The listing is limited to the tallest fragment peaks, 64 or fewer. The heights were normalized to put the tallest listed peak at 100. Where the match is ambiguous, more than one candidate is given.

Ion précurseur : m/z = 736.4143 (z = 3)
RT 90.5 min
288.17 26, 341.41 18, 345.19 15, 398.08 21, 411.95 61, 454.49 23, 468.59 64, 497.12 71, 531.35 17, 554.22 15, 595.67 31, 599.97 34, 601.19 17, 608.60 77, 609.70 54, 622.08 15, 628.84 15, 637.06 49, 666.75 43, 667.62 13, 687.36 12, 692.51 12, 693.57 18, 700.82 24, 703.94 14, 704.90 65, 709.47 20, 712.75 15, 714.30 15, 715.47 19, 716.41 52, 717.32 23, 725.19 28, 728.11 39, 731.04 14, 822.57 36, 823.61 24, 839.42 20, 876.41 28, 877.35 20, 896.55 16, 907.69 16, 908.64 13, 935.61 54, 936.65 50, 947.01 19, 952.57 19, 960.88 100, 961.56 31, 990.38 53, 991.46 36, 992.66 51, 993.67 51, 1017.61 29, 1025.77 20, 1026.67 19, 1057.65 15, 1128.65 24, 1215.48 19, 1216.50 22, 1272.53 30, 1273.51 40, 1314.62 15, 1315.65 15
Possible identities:
1. (tmt)-RPIILIGPQNC(cam)GQNELR: 0.99
Mods: a TMT 6/10/11-plex tag on the N-terminus and carbamidomethylation on C11; Formula: C92[13C]4H164N29[15N]O27S; Calculated monoisotopic mass: 2206.2207 Da; Protein: Protein PALS1 (PALS1, Q8N3R9); Precursor neutral mass: 2206.221 Da; Order not fixed by the main ion series: R1-I4, P8-Q9, G12-Q13, N14-E15, L16-R17
Fragment assignments:
- y2, 288.17
- y4, 531.35
- y6, 716.41
- y7, 876.41
- y8, 990.38
- y10, 1215.48
- y10²⁺, 608.60
- y11, 1272.53
- y11²⁺, 637.06
- y12²⁺, 693.57
- b4, 709.47
- b5, 822.57
- b5²⁺, 411.95
- b6, 935.61
- b6²⁺, 468.59
- b7, 992.66
- b7²⁺, 497.12
- b10²⁺, 666.75
- b13²⁺, 839.42
- b15²⁺, 960.88
- b4-NH3, 692.51
- a6, 907.69
- y6 iso1, 717.32
- b5 iso1, 823.61
- y7 iso1, 877.35
- y8 iso1, 991.46

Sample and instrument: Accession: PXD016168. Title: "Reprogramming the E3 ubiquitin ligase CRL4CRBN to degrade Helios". The sample is from Homo sapiens. Conditions of this sample: run type: fraction series; strain: Jurkat; material: cells; health: T-cell acute lymphoblastic leukemia cell line; time: 4 hours; tmt channels: vehicle (DMSO) x3, ALV1 1 µM, ALV2 1 µM; fraction: 5. The peptides result from digestion with trypsin. The instrument was Orbitrap Fusion Lumos, and the fragmentation method was CID. Low-resolution MS/MS; allow 0.5 m/z on fragment masses.